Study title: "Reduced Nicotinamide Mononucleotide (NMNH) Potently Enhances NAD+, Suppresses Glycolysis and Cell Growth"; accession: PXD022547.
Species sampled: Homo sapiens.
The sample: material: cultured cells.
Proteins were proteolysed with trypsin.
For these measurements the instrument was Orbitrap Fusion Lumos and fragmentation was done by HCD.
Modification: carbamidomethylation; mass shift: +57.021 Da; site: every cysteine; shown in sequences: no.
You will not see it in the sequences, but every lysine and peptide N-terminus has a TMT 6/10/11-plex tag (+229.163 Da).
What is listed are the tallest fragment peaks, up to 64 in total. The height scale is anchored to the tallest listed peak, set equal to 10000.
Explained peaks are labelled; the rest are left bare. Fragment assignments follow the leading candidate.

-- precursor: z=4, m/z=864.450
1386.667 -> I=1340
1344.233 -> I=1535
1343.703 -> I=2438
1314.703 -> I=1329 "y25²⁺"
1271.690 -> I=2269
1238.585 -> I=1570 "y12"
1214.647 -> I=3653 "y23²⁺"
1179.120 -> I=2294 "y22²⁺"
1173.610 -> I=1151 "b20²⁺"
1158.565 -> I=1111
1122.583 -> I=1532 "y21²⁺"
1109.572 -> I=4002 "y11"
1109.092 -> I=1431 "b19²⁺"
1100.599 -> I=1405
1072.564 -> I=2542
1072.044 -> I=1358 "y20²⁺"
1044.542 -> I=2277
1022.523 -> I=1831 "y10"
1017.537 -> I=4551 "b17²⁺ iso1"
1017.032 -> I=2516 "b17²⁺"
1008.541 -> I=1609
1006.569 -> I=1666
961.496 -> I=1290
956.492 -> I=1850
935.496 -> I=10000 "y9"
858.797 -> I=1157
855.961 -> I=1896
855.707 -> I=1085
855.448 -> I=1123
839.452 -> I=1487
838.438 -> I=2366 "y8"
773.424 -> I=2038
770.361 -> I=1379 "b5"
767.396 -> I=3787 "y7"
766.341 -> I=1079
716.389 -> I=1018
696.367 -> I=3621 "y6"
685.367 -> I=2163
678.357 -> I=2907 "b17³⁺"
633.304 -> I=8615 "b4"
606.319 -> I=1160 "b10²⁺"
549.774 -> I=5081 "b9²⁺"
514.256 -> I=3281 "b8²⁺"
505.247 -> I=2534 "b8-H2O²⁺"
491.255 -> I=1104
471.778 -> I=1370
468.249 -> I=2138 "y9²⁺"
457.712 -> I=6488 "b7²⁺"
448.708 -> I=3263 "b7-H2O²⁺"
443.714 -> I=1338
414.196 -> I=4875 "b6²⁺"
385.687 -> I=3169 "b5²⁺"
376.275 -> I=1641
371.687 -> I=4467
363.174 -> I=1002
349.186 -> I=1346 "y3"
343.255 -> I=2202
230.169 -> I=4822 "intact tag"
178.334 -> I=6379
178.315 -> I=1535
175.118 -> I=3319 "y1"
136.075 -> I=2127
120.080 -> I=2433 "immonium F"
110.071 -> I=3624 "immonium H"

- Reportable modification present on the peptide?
  No.

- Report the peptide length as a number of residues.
  It has 31 residues.

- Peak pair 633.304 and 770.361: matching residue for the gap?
  They sit 137.057 apart, and that matches histidine (H) (residue mass 137.059).

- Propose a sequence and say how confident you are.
  SSNDHGSLALTPRPQLELAESSPAASFLSSR
Confidence in the match: very strong, 99%
Not ruled out: none found